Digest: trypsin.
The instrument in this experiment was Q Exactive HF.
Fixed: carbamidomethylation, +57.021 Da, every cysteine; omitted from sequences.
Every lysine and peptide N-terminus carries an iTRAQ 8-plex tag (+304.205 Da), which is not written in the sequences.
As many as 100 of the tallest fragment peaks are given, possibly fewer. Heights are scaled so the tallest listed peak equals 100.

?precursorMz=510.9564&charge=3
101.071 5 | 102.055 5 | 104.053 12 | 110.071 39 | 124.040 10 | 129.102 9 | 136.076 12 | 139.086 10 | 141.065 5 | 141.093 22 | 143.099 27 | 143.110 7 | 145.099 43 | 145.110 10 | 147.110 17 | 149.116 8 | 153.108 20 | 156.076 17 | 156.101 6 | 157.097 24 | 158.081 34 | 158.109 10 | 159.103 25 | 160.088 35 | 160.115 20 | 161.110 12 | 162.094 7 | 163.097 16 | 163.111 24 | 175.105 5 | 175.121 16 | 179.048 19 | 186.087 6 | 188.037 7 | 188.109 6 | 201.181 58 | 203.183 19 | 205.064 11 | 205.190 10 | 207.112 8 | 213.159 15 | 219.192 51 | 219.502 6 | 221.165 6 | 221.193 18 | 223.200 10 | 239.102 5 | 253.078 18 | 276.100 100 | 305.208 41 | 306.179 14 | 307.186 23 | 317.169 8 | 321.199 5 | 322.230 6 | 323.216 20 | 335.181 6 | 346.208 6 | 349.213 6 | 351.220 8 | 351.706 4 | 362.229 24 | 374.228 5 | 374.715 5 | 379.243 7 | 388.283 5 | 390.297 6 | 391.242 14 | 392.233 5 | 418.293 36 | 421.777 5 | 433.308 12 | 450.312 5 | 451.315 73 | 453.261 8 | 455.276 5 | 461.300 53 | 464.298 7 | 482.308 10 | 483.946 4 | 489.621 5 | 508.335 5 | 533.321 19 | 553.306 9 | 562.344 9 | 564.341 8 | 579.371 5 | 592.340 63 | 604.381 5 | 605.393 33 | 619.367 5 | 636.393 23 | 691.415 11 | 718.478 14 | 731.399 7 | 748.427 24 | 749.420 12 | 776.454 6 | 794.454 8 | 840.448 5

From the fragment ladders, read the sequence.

Precursor record: m/z 510.9564 | charge 3+ | neutral mass 1529.847 Da.

Series: y; read from: C-terminus; start: water plus a proton (19.018):
y1 451.315: +432.297 = K(+304.21)
y2 579.371: +128.056 = Q
y3 636.393: +57.022 = G
y5 840.448: +204.055 = a gap that fits G + M(+15.99) (order open)
End of the y ladder to MH+: 690.41 = an open gap

b series from the N-terminal end, starting value H+ (1.007):
b1 362.229: +361.222 = G with the terminal +304.21
b2 461.300: +99.071 = V
b3 592.340: +131.040 = M
b(n) 748.427: +156.087 = a gap that fits R, or G + V (order open)

Joining the ladders at b 592.340 and y 840.448: 99.07 = V
Joining the ladders at b 748.427 and y 840.448: 57.01 = G
Joining the ladders at b 748.427 and y 636.393: 147.04 = M(+15.99)

The spectrum is assigned to GVMVGM[+15.9949]GQK, calculated mass 1529.852 Da.

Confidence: confident
Peaks accounted for: y1 (451.315) | y2 (579.371) | y3 (636.393) | y5 (840.448) | b1 (362.229) | b2 (461.300) | b3 (592.340) | b5 (748.427) | y2-NH3 (562.344) | y3-NH3 (619.367) | y5-CH4SO (776.454) | a2 (433.308) | a3 (564.341) | parent-CH4SO+++ (489.621) | imm. Q (101.071) | imm. M (104.053) | intact tag (305.208)